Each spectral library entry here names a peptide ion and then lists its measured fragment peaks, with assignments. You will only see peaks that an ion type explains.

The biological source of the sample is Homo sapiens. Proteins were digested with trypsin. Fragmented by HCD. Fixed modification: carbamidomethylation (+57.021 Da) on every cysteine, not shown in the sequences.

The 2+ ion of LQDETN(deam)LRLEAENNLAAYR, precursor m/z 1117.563
```text
175.118 / 76 "y1"
242.151 / 26 "b2"
321.156 / 35 "y2-NH3"
338.183 / 19 "y2"
357.178 / 18 "b3"
392.193 / 23 "y3-NH3"
409.220 / 21 "y3"
480.257 / 22 "y4"
593.341 / 14 "y5"
707.387 / 18 "y6"
710.370 / 15 "y12++"
758.403 / 24 "y13-NH3++"
766.914 / 999 "y13++"
815.424 / 30 "y14-H2O++"
821.436 / 31 "y7"
824.427 / 61 "y14++"
874.953 / 43 "y15++"
930.468 / 12 "y16-H2O++"
939.474 / 92 "y16++"
950.475 / 17 "y8"
971.479 / 13 "b8"
1021.507 / 53 "y9"
1108.553 / 38 "p-H2O++"
1109.050 / 78 "p-NH3++"
1150.552 / 36 "y10"
1213.610 / 19 "b10"
1263.633 / 51 "y11"
1402.712 / 18 "y12-NH3"
1413.694 / 16 "b12"
1527.743 / 13 "b13"
1630.823 / 14 "y14-NH3"
```
Confidence: strong, 90%

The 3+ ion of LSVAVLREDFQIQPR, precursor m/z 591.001
```text
143.117 / 58 "int. VA-CO"
171.112 / 60 "int. VA"
173.127 / 260 "a2"
175.118 / 116 "y1"
183.111 / 39 "b2-H2O"
201.122 / 233 "b2"
255.143 / 105 "y2-NH3"
258.143 / 73 "int. SVA"
272.170 / 133 "y2"
282.180 / 124 "b3-H2O"
300.190 / 41 "b3"
400.226 / 84 "y3"
513.311 / 95 "y4"
594.810 / 48 "y9++"
595.308 / 49 "y9++ isotope"
641.366 / 66 "y5"
651.348 / 197 "y10++"
700.881 / 447 "y11++"
727.885 / 50 "y12-NH3++"
736.400 / 999 "y12++"
785.933 / 720 "y13++"
788.436 / 198 "y6"
820.437 / 57 "y14-H2O++"
829.449 / 781 "y14++"
903.464 / 45 "y7"
1032.498 / 81 "y8"
1284.651 / 40 "y10-NH3"
```
Confidence: very strong, 99%

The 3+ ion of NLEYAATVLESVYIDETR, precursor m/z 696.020
```text
136.077 / 324 "Y immonium"
159.114 / 68 "int. SV-CO"
175.120 / 81 "y1"
187.109 / 32 "int. SV"
200.141 / 623 "a2"
211.108 / 35 "b2-NH3"
228.136 / 573 "b2"
243.135 / 189 "int. LE"
276.169 / 197 "y2"
357.180 / 262 "b3"
398.699 / 114 "y6++"
405.211 / 119 "y3"
520.241 / 470 "b4"
591.282 / 74 "b5"
633.323 / 428 "y5"
662.322 / 67 "b6"
745.358 / 77 "b7-H2O"
763.369 / 74 "b7"
796.389 / 999 "y6"
844.425 / 251 "b8-H2O"
862.434 / 91 "b8"
895.460 / 125 "y7"
982.490 / 228 "y8"
1111.534 / 174 "y9"
1224.617 / 66 "y10"
```
Confidence: very strong, 99%

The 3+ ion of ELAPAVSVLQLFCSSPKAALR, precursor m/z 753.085
```text
120.081 / 390 "F immonium"
141.102 / 442 "int. AP-CO"
169.097 / 999 "int. AP"
175.119 / 187 "y1"
187.108 / 189 "int. VS"
215.139 / 895 "a2"
225.123 / 161 "b2-H2O"
240.134 / 237 "int. APA"
242.150 / 303 "int. LQ"
243.133 / 636 "b2"
268.165 / 545 "int. PAV"
339.200 / 157 "int. APAV"
355.195 / 125 "int. PAVS"
393.210 / 173 "b4-H2O"
454.263 / 116 "int. PAVSV"
464.248 / 145 "b5-H2O"
625.338 / 122 "y11++"
655.428 / 193 "y6"
680.849 / 154 "y12-NH3++"
742.447 / 128 "y7"
745.913 / 264 "y13++"
829.490 / 240 "y8"
838.963 / 225 "y15++"
839.466 / 257 "y15++ isotope"
972.532 / 114 "y18++"
973.040 / 156 "y18++ isotope"
989.524 / 394 "y9"
1136.589 / 526 "y10"
1249.676 / 323 "y11"
1377.726 / 225 "y12"
1490.809 / 134 "y13"
```
Confidence: very strong, 99%

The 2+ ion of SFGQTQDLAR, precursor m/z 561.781
```text
101.072 / 66 "Q immonium"
120.081 / 248 "F immonium"
175.119 / 172 "y1"
186.089 / 68 "int. GQ"
207.113 / 999 "a2"
230.114 / 529 "int. QT"
235.109 / 210 "b2"
246.157 / 41 "y2"
292.127 / 33 "b3"
359.242 / 153 "y3"
474.267 / 120 "y4"
602.325 / 123 "y5"
703.374 / 426 "y6"
871.426 / 98 "y8-NH3"
888.454 / 715 "y8"
```
Confidence: very strong, 99%